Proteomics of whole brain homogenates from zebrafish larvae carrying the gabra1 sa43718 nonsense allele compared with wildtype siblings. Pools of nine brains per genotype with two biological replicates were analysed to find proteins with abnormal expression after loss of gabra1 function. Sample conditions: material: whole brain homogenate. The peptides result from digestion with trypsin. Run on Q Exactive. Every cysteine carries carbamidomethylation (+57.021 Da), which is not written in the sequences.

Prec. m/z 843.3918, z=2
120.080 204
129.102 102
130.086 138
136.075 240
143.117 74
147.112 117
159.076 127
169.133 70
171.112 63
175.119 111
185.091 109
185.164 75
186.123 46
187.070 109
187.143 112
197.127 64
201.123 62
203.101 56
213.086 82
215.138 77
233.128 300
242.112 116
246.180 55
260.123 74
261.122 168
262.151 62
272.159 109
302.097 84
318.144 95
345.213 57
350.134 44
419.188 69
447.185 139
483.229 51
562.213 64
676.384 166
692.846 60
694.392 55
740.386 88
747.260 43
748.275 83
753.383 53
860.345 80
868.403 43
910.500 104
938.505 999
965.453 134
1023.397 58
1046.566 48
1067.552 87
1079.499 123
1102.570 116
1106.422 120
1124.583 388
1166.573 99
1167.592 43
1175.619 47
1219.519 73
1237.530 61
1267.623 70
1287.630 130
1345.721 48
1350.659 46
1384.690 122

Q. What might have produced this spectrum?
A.
  DADPYGEPFTFAISR (99%)

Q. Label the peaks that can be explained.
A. 938.505 y8, 1124.583 y10, 233.128 int PY-28, 136.075 Imm-Y, 120.080 Imm-F, 261.122 int PY, 676.384 y6-18, 447.185 int ADPY, 1287.630 y11, 159.076 a2, 1384.690 y12, 175.119 y1, 187.070 b2, 185.091 int DP-28, 272.159 int AIS, 318.144 int PYG, 1067.552 y9, 302.097 b3, 748.275 b7, 213.086 int DP, 562.213 b5, 201.123 int IS, 262.151 y2, 692.846 y12^2, 694.392 y6, 350.134 int YGE

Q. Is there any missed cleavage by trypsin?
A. No.

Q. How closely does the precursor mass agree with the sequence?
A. The calculated m/z comes out at 843.3939, for an error of -2.5 ppm.

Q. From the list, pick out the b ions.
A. b2, b3, b5 and b7.